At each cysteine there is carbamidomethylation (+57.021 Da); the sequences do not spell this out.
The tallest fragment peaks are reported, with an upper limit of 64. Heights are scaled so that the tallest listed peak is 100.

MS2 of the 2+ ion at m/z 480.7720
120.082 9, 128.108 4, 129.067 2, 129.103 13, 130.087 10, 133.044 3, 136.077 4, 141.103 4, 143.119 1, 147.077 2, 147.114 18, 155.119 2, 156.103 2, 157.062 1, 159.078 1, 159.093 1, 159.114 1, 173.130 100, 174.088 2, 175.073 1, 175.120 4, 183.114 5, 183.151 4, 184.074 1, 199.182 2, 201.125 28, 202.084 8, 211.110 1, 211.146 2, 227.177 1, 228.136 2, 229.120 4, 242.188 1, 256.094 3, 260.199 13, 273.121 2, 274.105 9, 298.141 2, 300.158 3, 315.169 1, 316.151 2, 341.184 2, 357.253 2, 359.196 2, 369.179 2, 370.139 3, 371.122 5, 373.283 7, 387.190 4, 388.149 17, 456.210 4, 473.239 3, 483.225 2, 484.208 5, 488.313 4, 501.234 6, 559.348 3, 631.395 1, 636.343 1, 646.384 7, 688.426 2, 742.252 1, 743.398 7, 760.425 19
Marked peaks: 147.114: y1 | 260.199: y2 | 373.283: y3 | 488.313: y4 | 559.348: y5 | 646.384: y6 | 760.425: y7 | 201.125: b2 | 315.169: b3 | 473.239: b5 | 129.103: y1-H2O | 130.087: y1-NH3 | 242.188: y2-H2O | 743.398: y7-NH3 | 183.114: b2-H2O | 298.141: b3-NH3 | 456.210: b5-NH3 | 173.130: a2 | 159.078: internal SA | 174.088: internal NS-CO | 184.074: internal NS-H2O | 199.182: internal LL-CO | 202.084: internal NS | 227.177: internal LL | 228.136: internal LN | 229.120: internal DL | 256.094: internal SAD-H2O | 273.121: internal NSA | 274.105: internal SAD | 300.158: internal ADL | 387.190: internal SADL | 388.149: internal NSAD
Top hit: SLNSADLLK (confidence 0.99)
Modifications: none
Precursor error: +0.7 ppm
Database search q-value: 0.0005
Neutral mass: 959.529 Da
Peptide ends: one end was not made by the enzyme
Order not fixed by the main ion series: S1-L2

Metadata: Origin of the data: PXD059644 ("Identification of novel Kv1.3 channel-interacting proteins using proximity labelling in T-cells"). Taxonomy: Homo sapiens. The proteins were cleaved with trypsin. Mass spectrometer: Q Exactive. Fragment peaks have been charge-reduced to 1+ wherever their charge could be determined.